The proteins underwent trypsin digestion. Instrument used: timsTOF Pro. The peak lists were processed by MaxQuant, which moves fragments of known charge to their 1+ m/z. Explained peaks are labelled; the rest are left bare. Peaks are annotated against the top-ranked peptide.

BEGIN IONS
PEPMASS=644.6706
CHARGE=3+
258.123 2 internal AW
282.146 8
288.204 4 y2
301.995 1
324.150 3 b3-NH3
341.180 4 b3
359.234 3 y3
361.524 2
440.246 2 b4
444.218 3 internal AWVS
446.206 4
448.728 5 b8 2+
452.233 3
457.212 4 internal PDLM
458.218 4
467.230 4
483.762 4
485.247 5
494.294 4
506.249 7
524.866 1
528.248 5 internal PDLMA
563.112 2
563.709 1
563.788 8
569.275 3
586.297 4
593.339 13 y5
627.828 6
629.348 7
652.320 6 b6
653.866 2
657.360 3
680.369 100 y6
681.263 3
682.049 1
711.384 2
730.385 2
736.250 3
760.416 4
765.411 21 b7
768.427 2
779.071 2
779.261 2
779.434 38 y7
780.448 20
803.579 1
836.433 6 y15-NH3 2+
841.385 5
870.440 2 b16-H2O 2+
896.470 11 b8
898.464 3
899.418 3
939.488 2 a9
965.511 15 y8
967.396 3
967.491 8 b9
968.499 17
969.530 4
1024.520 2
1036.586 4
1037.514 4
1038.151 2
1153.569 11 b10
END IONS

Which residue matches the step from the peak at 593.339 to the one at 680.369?
Delta = 87.030; match: serine (S) (residue mass 87.032).

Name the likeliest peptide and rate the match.
1) KDPVPDLMAWVSSFAIR: 99%

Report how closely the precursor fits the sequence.
theoretical_mz=644.6731; error=-3.9 ppm.